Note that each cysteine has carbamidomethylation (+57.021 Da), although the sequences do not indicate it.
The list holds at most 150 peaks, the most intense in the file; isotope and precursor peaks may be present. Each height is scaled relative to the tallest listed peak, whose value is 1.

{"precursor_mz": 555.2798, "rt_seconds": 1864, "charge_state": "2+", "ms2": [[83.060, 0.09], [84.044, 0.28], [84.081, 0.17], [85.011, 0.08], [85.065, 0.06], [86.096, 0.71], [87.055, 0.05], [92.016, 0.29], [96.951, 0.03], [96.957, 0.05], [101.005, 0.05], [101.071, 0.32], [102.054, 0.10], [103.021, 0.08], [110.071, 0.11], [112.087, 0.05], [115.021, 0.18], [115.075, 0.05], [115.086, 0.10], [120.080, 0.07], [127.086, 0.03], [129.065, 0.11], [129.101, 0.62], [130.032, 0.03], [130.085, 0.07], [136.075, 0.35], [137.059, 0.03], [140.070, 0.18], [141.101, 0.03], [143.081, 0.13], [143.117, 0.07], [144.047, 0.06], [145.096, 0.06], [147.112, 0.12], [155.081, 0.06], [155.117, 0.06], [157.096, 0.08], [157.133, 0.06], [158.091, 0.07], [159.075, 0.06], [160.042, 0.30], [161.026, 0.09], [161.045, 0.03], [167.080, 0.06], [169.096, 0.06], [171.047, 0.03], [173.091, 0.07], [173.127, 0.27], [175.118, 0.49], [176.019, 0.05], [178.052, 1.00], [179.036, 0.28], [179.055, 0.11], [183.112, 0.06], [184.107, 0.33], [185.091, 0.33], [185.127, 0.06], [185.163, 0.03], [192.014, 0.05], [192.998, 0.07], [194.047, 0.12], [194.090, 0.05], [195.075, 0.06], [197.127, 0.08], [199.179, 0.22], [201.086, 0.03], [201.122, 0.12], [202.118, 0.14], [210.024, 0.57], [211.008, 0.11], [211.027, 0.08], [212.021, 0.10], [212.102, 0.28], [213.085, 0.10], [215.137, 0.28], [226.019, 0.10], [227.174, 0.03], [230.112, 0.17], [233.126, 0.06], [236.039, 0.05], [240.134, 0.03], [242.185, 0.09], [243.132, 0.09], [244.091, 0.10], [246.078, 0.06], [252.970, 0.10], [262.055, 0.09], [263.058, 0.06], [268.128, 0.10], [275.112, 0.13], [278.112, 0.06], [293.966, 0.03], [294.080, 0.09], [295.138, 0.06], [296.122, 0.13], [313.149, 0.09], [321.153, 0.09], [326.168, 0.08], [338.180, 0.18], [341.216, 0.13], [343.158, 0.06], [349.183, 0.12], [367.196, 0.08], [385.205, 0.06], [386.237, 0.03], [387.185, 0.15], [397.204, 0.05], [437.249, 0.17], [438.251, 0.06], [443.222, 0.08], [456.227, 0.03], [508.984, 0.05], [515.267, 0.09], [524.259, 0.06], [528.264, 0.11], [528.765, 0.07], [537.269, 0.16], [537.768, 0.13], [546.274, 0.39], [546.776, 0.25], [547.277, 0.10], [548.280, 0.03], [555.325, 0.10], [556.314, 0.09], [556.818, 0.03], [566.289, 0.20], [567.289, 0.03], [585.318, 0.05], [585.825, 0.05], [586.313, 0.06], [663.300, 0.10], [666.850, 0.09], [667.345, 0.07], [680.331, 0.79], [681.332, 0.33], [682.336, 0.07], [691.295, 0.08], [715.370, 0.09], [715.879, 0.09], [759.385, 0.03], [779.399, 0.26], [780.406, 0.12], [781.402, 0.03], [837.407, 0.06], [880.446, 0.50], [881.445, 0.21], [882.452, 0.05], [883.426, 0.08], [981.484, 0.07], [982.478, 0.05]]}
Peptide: QTTVNEVYR
P(correct): 99%
Lower-ranked matches: nothing close
PTMs: none
Molecular formula: C47H76N14O17
Mass error: -5.6 ppm
Bond coverage: 8 of 8
Measured neutral mass: 1108.545 Da
Residues whose order the peaks leave open: none
Ions assigned: {"84.04": "immonium E-18", "87.06": "immonium N", "101.07": "a1", "102.05": "immonium E", "112.09": "immonium R-17", "136.08": "immonium Y", "158.09": "y1-17", "175.12": "y1", "202.12": "a2", "212.10": "b2-18", "213.09": "b2-17", "230.11": "b2", "313.15": "b3-18", "321.15": "y2-17", "338.18": "y2", "343.16": "int(VNE)", "437.25": "y3", "438.25": "y3 iso1", "546.27": "prec-18^2", "546.78": "prec-18^2 iso1", "547.28": "prec-18^2 iso2", "548.28": "y4-18", "566.29": "y4", "567.29": "y4 iso1", "663.30": "y5-17", "680.33": "y5", "681.33": "y5 iso1", "682.34": "y5 iso2", "779.40": "y6", "780.41": "y6 iso1", "880.45": "y7", "881.45": "y7 iso1", "882.45": "y7 iso2", "981.48": "y8"}

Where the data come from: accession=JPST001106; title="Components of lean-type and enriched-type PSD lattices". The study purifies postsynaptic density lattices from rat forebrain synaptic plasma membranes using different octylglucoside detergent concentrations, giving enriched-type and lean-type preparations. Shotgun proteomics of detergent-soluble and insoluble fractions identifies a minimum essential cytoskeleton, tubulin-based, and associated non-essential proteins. Sample conditions: organism: Rattus norvegicus. For digestion, trypsin was used. Instrument: Q Exactive, HCD.